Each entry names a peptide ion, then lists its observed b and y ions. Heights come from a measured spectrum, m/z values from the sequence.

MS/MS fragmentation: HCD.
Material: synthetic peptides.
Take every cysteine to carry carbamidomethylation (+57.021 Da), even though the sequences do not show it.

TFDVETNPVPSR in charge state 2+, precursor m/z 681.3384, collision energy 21
* {359.2037, 1000} [y3]
* {555.3250, 769} [y5]
* {899.4581, 522} [y8]
* {1113.5535, 483} [y10]
* {770.4155, 430} [y7]
* {364.1503, 373} [b3]
* {669.3679, 284} [y6]
* {1003.4731, 282} [b9]
* {249.1234, 279} [b2]
* {463.2187, 206} [b4]
* {592.2613, 203} [b5]
* {807.3519, 196} [b7]
* {998.5266, 157} [y9]
* {693.3090, 114} [b6]
* {557.2804, 51} [y10++]
* {630.8146, 48} [y11++]
* {458.2722, 44} [y4]
* {904.4047, 39} [b8]
* {262.1510, 31} [y2]
* {175.1190, 21} [y1]
* {499.7669, 14} [y9++]
* {1100.5259, 11} [b10]
* {1187.5579, 7} [b11]
* {450.2327, 4} [y8++]

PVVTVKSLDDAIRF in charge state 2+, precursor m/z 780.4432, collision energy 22
* {697.9037, 1000} [b13++]
* {936.4785, 990} [y8]
* {682.3826, 874} [y12++]
* {1064.5735, 833} [y9]
* {621.3355, 739} [y5]
* {939.5510, 560} [b9]
* {296.1969, 539} [b3]
* {624.4079, 508} [b6]
* {496.3130, 482} [b5]
* {322.1874, 477} [y2]
* {397.2445, 465} [b4]
* {1264.6896, 412} [y11]
* {506.3085, 399} [y4]
* {197.1284, 360} [b2]
* {1054.5779, 313} [b10]
* {736.3624, 296} [y6]
* {1163.6418, 219} [y10]
* {849.4465, 209} [y7]
* {711.4399, 192} [b7]
* {166.0863, 166} [y1]
* {731.9169, 166} [y13++]
* {1363.7579, 112} [y12]

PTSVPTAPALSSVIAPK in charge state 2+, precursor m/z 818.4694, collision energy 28
* {1251.7307, 1000} [y13]
* {385.2082, 377} [b4]
* {982.5931, 279} [y10]
* {626.3690, 235} [y13++]
* {286.1397, 232} [b3]
* {244.1656, 171} [y2]
* {315.2027, 103} [y3]
* {199.1077, 100} [b2]
* {147.1128, 100} [y1]
* {1154.6780, 90} [y12]
* {654.3457, 81} [b7]
* {1437.8312, 46} [y15]

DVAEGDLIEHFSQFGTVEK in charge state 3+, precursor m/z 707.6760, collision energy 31
* {825.4121, 1000} [y14++]
* {147.1128, 616} [y1]
* {767.8986, 538} [y13++]
* {711.3566, 515} [y12++]
* {1042.5204, 446} [y9]
* {680.3614, 431} [y6]
* {1179.5793, 429} [y10]
* {895.4520, 389} [y8]
* {590.2933, 382} [y10++]
* {1308.6219, 299} [y11]
* {276.1554, 296} [y2]
* {476.2715, 268} [y4]
* {808.4199, 250} [y7]
* {375.2238, 236} [y3]

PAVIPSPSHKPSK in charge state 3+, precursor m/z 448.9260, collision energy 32
* {482.7642, 1000} [y9++]
* {169.0972, 933} [b2]
* {268.1656, 878} [b3]
* {780.4363, 608} [y7]
* {964.5211, 586} [y9]
* {390.7218, 540} [y7++]
* {381.2496, 534} [b4]
* {331.1976, 408} [y3]
* {147.1128, 223} [y1]
* {539.3062, 216} [y10++]
* {683.3835, 191} [y6]
* {434.2378, 165} [y8++]
* {867.4683, 144} [y8]
* {459.2926, 144} [y4]
* {596.3515, 123} [y5]
* {565.3344, 112} [b6]
* {624.3589, 91} [y12++]
* {234.1448, 71} [y2]
* {298.6794, 66} [y5++]
* {588.8404, 58} [y11++]

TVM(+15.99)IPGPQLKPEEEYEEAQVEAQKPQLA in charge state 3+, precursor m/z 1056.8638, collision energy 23
* {1354.6743, 1000} [y24++]
* {884.4836, 977} [y8]
* {348.1588, 858} [b3]
* {428.2504, 758} [y4]
* {1093.5198, 596} [b19++]
* {556.3453, 587} [y5]
* {1143.0540, 582} [b20++]
* {755.4410, 553} [y7]
* {461.2428, 505} [b4]
* {983.5520, 490} [y9]
* {1029.4905, 460} [b18++]
* {1207.5752, 302} [b21++]
* {993.9719, 294} [b17++]
* {684.4039, 284} [y6]
* {1307.1230, 270} [b23++]
* {1111.6106, 265} [y10]
* {1243.0938, 172} [b22++]
* {1182.6477, 169} [y11]
* {929.4506, 146} [b16++]
* {1371.1705, 145} [b24++]
* {1311.6903, 105} [y12]
* {203.1390, 97} [y2]
* {864.9293, 75} [b15++]
* {1108.5396, 68} [y19++]
* {1483.7262, 67} [b26++]
* {201.1234, 67} [b2]
* {1081.6074, 52} [b10]
* {331.1976, 40} [y3]
* {1277.6372, 37} [y22++]

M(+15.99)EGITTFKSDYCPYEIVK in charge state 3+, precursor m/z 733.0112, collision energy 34
* {748.4240, 1000} [y6]
* {277.0853, 795} [b2]
* {1273.5769, 697} [y10]
* {334.1067, 625} [b3]
* {147.1128, 573} [y1]
* {246.1812, 393} [y2]
* {908.4546, 278} [y7]
* {875.9214, 251} [y14++]
* {1071.5179, 250} [y8]
* {701.3396, 232} [y11++]
* {1401.6719, 226} [y11]
* {359.2653, 205} [y3]
* {1186.5449, 182} [y9]
* {960.9742, 163} [y16++]
* {825.3976, 157} [y13++]
* {774.8738, 125} [y12++]
* {488.3079, 121} [y4]
* {374.7156, 95} [y6++]
* {651.3712, 90} [y5]
* {1649.7880, 78} [y13]
* {447.1908, 62} [b4]
* {932.4635, 55} [y15++]
* {454.7310, 54} [y7++]
* {649.2861, 51} [b6]
* {796.3546, 47} [b7]
* {548.2385, 47} [b5]

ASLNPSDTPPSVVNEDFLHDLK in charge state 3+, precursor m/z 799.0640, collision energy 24
* {1005.4944, 1000} [y18++]
* {805.4147, 368} [y14++]
* {386.2034, 221} [b4]
* {855.9385, 106} [y15++]
* {1062.5159, 93} [y19++]
* {956.9680, 91} [y17++]
* {913.4520, 60} [y16++]
* {1130.5476, 49} [y9]
* {260.1969, 44} [y2]
* {1229.6161, 37} [y10]
* {159.0764, 35} [b2]
* {272.1605, 30} [b3]
* {1609.8220, 29} [y14]
* {786.3629, 27} [b8]
* {512.2827, 26} [y4]
* {772.4352, 26} [y6]
* {887.4622, 25} [y7]
* {685.3151, 24} [b7]
* {615.3117, 23} [y10++]
* {565.7775, 23} [y9++]
* {147.1128, 20} [y1]
* {1016.5048, 18} [y8]
* {375.2238, 18} [y3]
* {756.8883, 17} [y13++]
* {1512.7693, 13} [y13]
* {1067.5004, 12} [b11]
* {483.2562, 10} [b5]

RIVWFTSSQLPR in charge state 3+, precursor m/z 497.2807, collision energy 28
* {600.3464, 1000} [y5]
* {702.4086, 929} [b5]
* {687.3784, 893} [y6]
* {555.3401, 768} [b4]
* {513.3143, 418} [y4]
* {788.4261, 412} [y7]
* {385.2558, 354} [y3]
* {272.1717, 333} [y2]
* {369.2609, 300} [b3]
* {803.4563, 214} [b6]
* {402.2318, 202} [b6++]
* {890.4883, 90} [b7]
* {278.1737, 77} [b4++]
* {394.7167, 76} [y7++]
* {300.6768, 73} [y5++]
* {175.1190, 72} [y1]
* {935.4945, 49} [y8]
* {257.1608, 29} [y4++]
* {351.7079, 29} [b5++]
* {344.1928, 23} [y6++]

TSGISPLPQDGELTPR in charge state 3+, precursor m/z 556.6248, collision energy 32
* {175.1190, 1000} [y1]
* {1012.5058, 985} [y9]
* {787.3945, 967} [y7]
* {656.3614, 883} [b7]
* {506.7565, 852} [y9++]
* {543.2773, 689} [b6]
* {189.0870, 653} [b2]
* {672.3675, 626} [y6]
* {446.2245, 561} [b5]
* {246.1084, 556} [b3]
* {915.4531, 402} [y8]
* {486.3035, 393} [y4]
* {359.1925, 200} [b4]
* {272.1717, 175} [y2]
* {373.2194, 153} [y3]
* {615.3461, 97} [y5]
* {1053.5211, 68} [b11]
* {1222.6426, 62} [y11]

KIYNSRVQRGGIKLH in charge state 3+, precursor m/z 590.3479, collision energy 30
* {156.0768, 1000} [y1]
* {807.4835, 668} [b14++]
* {750.9415, 336} [b13++]
* {764.4288, 273} [y13++]
* {820.9708, 159} [y14++]
* {269.1608, 93} [y2]
* {573.3306, 42} [b9++]
* {686.8940, 36} [b12++]
* {682.8971, 32} [y12++]
* {242.1863, 30} [b2]
* {624.3828, 20} [y6]
* {495.2800, 12} [b8++]